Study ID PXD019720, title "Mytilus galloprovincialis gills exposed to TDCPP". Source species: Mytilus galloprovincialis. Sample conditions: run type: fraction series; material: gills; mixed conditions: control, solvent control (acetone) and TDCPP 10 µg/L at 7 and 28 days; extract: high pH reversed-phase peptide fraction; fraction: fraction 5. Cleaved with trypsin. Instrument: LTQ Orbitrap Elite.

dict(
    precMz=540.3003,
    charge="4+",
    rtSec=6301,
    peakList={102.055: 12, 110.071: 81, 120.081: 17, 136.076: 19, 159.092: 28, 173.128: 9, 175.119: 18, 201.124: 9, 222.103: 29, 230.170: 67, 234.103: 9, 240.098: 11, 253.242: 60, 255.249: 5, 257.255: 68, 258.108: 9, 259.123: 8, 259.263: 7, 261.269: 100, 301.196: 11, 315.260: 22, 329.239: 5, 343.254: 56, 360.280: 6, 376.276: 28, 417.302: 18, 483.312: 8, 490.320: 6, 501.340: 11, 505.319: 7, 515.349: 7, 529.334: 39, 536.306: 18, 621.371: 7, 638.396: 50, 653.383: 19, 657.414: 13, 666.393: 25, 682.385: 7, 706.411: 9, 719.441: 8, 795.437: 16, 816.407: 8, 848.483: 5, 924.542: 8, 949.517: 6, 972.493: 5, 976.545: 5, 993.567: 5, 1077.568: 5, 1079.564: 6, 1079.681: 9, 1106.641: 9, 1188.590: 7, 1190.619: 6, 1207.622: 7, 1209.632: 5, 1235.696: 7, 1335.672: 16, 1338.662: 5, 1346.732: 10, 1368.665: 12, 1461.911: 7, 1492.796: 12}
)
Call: (+229.16)-IWHEQELQEGFK(+229.16)R, 0.99
Modified residues: a TMT 6/10/11-plex tag on the N-terminus and a TMT 6/10/11-plex tag on K12; Formula: C93[13C]8H154N24[15N]2O26; Precursor mass error: -0.7 ppm; Share of listed intensity explained: 45%; Backbone bonds with an ion: 7 of 12; Source protein: asparagine--tRNA ligase (MGAL_10B090850, A0A8B6FKR8); Taxon: Mytilus galloprovincialis; Neutral mass: 2157.172 Da
Marked peaks:
immonium E	102.055
immonium H	110.071
immonium F	120.081
immonium W	159.092
y1+	175.119
whole tag	230.170
a1+	315.260
b1+	343.254
a2+	501.340
y2-NH3+	515.349
b2+	529.334
a3+	638.396
b3+	666.393
y9++	682.385
y4-NH3+	719.441
b4+	795.437
y5-NH3+	848.483
y6-NH3+	976.545
y6+	993.567
y8+	1235.696
y9-NH3+	1346.732
y10+	1492.796